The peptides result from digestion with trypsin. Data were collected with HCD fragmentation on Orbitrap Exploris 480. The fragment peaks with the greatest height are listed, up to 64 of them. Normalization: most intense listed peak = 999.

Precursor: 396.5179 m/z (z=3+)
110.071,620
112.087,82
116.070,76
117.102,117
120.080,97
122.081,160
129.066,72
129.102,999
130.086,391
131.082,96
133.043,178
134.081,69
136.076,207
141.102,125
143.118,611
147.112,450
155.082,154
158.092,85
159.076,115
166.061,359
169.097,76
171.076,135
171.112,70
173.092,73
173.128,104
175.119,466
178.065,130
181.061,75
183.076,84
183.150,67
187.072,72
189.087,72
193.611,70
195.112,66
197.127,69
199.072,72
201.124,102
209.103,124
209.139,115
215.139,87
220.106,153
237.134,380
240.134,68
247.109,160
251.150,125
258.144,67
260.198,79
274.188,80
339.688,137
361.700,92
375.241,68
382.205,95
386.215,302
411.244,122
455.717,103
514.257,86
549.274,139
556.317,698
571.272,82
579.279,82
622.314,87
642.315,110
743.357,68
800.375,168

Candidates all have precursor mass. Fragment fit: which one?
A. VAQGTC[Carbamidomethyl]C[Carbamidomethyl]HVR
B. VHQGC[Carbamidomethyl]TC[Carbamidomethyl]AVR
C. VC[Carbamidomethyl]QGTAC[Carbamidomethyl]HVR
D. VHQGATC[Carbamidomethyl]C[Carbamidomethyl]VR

C. Totals of matched b and y ions: 5 for A, 3 for B, 7 for C and 3 for D.

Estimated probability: 0.99
Fragment ions: 110.07 is imm. H, 112.09 is imm. R-17, 133.04 is imm. C(cam), 158.09 is y1-17, 175.12 is y1, 274.19 is y2, 411.24 is y3, 455.72 is y8-18(2+), 571.27 is y4, 642.32 is y5, 743.36 is y6, 800.38 is y7